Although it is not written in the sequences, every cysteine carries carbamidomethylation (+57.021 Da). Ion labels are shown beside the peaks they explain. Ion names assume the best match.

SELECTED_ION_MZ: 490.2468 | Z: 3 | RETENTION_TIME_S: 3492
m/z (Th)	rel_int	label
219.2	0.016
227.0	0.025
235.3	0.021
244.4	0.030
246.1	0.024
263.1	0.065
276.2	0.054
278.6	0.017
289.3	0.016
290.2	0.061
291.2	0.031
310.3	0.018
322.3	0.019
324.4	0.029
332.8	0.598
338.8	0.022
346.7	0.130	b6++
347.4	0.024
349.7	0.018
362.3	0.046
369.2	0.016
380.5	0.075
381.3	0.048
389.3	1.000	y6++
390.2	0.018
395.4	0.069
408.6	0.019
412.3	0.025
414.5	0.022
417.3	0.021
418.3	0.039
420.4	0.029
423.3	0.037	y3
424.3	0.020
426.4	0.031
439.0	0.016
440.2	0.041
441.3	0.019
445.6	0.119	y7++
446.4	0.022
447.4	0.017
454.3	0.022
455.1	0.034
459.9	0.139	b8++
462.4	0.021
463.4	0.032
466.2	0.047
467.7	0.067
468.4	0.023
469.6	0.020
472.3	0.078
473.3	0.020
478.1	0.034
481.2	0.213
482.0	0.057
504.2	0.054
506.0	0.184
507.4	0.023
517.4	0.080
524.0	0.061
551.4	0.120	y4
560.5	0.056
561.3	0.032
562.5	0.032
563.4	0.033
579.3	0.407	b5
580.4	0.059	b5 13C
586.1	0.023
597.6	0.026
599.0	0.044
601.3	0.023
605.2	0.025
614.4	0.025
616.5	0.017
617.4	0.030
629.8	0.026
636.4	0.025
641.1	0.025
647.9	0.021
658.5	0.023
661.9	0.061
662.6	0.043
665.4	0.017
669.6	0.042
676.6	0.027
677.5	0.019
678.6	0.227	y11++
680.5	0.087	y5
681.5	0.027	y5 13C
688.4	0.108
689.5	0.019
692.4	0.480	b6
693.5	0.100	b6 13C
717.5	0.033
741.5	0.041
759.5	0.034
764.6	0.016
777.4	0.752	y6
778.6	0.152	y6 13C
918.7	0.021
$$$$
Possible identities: {"IPHACLPEQFEK": "almost certain"}
Elemental formula: C66H101N17O19S; Share of listed intensity explained: 51%; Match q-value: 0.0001; Taxon: Bacillus subtilis; Observed mass: 1467.719 Da; Order not shown by the fragments: P2-C5, F10-K12

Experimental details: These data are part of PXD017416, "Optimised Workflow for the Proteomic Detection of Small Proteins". Source organism: Bacillus subtilis subsp. subtilis str. 168. Sample details: strain: 168 trp+; material: cells; extract: trypsin digest; method: LTQ Orbitrap Elite, CID. Protease: trypsin. Fragmented using CID. Fragment tolerance: 0.5 m/z.